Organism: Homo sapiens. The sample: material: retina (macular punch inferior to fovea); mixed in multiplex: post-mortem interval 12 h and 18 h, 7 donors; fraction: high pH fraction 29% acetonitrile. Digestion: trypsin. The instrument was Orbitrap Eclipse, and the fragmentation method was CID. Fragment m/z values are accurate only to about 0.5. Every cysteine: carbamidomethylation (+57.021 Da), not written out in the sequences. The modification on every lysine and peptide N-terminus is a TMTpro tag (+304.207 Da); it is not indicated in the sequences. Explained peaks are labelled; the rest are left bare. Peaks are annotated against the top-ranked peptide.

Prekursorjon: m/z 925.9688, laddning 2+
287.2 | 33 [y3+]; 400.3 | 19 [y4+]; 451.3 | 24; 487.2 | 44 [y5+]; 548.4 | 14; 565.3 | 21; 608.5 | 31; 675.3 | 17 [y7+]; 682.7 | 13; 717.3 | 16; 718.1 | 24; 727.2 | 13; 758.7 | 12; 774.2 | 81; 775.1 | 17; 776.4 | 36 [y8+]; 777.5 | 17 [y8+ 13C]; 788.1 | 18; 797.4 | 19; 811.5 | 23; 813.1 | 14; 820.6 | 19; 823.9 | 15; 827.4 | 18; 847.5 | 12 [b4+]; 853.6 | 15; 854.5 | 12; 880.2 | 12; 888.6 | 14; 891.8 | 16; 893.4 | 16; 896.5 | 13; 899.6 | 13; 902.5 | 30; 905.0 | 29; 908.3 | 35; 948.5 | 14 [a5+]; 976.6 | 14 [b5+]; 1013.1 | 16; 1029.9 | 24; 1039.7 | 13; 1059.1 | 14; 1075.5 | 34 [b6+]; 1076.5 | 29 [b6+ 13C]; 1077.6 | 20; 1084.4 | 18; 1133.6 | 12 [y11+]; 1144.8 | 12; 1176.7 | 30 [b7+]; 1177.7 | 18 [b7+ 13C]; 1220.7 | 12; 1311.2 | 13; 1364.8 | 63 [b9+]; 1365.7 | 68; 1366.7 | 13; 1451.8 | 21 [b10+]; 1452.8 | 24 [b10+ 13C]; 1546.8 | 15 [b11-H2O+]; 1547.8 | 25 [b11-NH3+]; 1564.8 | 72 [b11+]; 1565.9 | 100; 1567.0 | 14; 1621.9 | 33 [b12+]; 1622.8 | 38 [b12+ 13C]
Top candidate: NWIEEVTGMSIGPN, probability 99%
Modified residues: only the fixed ones | Theoretical neutral mass: 1849.9205 Da | Precursor mass error: +1.4 ppm | From protein: Calponin-3 (CNN3, Q15417) | Location: 34-47 | Organism: Homo sapiens | Peptide ends: one end was not made by the enzyme